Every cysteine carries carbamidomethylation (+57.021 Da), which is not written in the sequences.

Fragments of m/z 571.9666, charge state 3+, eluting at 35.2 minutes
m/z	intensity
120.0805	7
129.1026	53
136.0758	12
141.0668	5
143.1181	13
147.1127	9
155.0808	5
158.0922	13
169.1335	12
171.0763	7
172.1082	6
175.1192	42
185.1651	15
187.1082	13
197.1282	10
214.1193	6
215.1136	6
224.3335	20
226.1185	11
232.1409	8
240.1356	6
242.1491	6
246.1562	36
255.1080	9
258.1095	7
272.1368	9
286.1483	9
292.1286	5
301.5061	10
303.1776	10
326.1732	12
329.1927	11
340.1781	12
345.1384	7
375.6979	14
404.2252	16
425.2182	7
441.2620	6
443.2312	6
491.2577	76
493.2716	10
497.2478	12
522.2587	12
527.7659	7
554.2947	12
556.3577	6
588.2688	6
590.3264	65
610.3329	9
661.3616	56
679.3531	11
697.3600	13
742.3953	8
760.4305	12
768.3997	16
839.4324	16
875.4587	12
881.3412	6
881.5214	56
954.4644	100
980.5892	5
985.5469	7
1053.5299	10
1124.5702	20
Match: DRPQLSAADVAVSTAGR
Chance of being right: 99%
Modifications: none | Formula: C70H120N24O26 | Calculated monoisotopic mass: 1712.8806 Da | Mass error: -1.5 ppm | Bond coverage: 14 of 16 | Residues whose order the peaks leave open: D1-R2, P3-Q4
Annotated peaks:
ion	m/z
y1	175.1192
y2	232.1409
y3	303.1776
y4	404.2252
y5	491.2577
y6	590.3264
y7	661.3616
y8	760.4305
y9	875.4587
b2	272.1368
b4	497.2478
b5	610.3329
b6	697.3600
b7	768.3997
b8	839.4324
b9	954.4644
b10	1053.5299
b11	1124.5702
y1-NH3	158.0922
y2-NH3	215.1136
y3-NH3	286.1483
b2-NH3	255.1080
b6-H2O	679.3531
b6-H2O 2+	340.1781
b7-H2O 2+	375.6979
internal VS	187.1082
internal PQ	226.1185
internal QL	242.1491
internal AAD	258.1095
internal SAAD	345.1384

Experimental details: The material is from Streptomyces peucetius subsp. caesius. Protein cleavage by trypsin. Spectra were recorded on Q Exactive HF using HCD fragmentation.